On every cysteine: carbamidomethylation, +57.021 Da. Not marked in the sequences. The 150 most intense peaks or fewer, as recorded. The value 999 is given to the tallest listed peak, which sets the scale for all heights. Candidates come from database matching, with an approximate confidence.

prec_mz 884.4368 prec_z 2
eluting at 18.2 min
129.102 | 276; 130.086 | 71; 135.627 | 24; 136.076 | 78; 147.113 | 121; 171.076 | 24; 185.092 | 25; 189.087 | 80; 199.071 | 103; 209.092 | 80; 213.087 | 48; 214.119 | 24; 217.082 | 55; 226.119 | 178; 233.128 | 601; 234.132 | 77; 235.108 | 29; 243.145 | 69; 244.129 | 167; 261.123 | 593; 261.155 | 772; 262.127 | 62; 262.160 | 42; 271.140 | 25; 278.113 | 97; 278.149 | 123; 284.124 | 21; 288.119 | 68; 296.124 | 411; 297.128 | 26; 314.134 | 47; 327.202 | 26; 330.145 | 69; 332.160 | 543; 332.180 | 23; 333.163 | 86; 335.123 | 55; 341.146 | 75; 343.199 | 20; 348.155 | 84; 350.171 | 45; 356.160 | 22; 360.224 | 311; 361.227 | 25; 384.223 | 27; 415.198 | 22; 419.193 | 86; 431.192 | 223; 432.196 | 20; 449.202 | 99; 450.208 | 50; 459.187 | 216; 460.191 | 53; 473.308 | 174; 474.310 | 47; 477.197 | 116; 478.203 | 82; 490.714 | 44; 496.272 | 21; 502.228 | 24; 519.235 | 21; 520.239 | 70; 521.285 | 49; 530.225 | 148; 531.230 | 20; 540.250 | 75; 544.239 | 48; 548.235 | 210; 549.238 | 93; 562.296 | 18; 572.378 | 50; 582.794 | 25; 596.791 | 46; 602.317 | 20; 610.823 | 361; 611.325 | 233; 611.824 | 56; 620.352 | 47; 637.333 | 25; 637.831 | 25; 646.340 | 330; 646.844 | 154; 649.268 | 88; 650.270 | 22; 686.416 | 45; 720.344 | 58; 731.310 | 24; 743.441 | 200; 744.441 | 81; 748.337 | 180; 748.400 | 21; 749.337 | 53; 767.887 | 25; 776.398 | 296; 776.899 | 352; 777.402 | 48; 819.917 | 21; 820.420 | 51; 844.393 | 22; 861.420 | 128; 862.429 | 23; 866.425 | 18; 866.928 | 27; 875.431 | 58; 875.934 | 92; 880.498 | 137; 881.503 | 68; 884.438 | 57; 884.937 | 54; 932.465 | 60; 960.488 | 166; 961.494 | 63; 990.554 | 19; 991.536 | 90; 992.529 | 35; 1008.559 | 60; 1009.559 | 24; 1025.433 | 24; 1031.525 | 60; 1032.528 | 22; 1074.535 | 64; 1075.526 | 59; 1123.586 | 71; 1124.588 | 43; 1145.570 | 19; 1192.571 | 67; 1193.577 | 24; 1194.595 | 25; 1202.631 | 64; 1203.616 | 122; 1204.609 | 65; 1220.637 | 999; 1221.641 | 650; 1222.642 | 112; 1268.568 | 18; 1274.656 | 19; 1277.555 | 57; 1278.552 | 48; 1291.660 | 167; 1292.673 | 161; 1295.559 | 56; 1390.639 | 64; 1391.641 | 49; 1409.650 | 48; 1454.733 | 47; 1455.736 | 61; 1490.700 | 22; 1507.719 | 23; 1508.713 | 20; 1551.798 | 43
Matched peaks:
147.113,y1+
261.155,y2+
360.224,y3+
473.308,y4+
572.378,y5+
686.416,y6+
743.441,y7+
880.498,y8+
1008.559,y9+
1123.586,y10+
562.296,y10++
1220.637,y11+
610.823,y11++
646.340,y12++
1454.733,y13+
1551.798,y14+
776.398,y14++
819.917,y15++
217.082,b2+
314.134,b3+
477.197,b4+
548.235,b5+
1025.433,b9+
1295.559,b12+
1507.719,b14+
129.102,y1-H2O+
130.086,y1-NH3+
243.145,y2-H2O+
244.129,y2-NH3+
343.199,y3-NH3+
991.536,y9-NH3+
496.272,y9-NH3++
1202.631,y11-H2O+
1203.616,y11-NH3+
1274.656,y12-NH3+
637.333,y12-H2O++
637.831,y12-NH3++
767.887,y14-NH3++
199.071,b2-H2O+
296.124,b3-H2O+
459.187,b4-H2O+
530.225,b5-H2O+
1277.555,b12-H2O+
1390.639,b13-H2O+
1490.700,b14-NH3+
189.087,a2+
449.202,a4+
520.239,a5+
875.431,prec-H2O++
884.438,prec++
185.092,int. SP
213.087,int. PD
214.119,int. NV
233.128,int. PY-CO
235.108,int. YA
261.123,int. PY
271.140,int. GNV
284.124,int. APD
327.202,int. NVL
330.145,int. SPY-H2O
332.160,int. PYA
341.146,int. PDQ
348.155,int. SPY
384.223,int. GNVL
419.193,int. SPYA
478.203,int. PDQH
544.239,int. PYAPD
649.268,int. PDQHGN
136.076,imm Y
234.132,int. PY-CO 13C
262.127,int. PY 13C
262.160,y2+ 13C
297.128,b3-H2O+ 13C
333.163,int. PYA 13C
361.227,y3+ 13C
450.208,a4+ 13C
460.191,b4-H2O+ 13C
474.310,y4+ 13C
531.230,b5-H2O+ 13C
549.238,b5+ 13C
611.325,y11++ 13C
611.824,y11++ 13C2
646.844,y12++ 13C
650.270,int. PDQHGN 13C
744.441,y7+ 13C
776.899,y14++ 13C
777.402,y14++ 13C2
875.934,prec-H2O++ 13C
881.503,y8+ 13C
884.937,prec++ 13C
1009.559,y9+ 13C
1124.588,y10+ 13C
1204.609,y11-NH3+ 13C
1221.641,y11+ 13C
1222.642,y11+ 13C2
1278.552,b12-H2O+ 13C
1391.641,b13-H2O+ 13C
1455.736,y13+ 13C
1508.713,b14+ 13C
Assignment: ESPYAPDQHGNVLVNK
Match confidence: 0.99
Could also be: -
Monoisotopic mass: 1766.8588 Da
Precursor mass error: +0.2 ppm
From protein: Bisucaberin biosynthesis protein C (bibC, B6EP94)
Taxon: Aliivibrio salmonicida
Neutral mass: 1766.859 Da

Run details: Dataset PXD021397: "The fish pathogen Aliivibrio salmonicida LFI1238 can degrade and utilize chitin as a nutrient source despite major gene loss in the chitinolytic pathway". The specimen is from Aliivibrio salmonicida LFI1238. Sample details: strain: LFI1238; medium: minimal medium with 1% beta-chitin as sole carbon source; time: mid-exponential phase. Cleaved with trypsin. MS/MS on Q Exactive, fragmentation by HCD.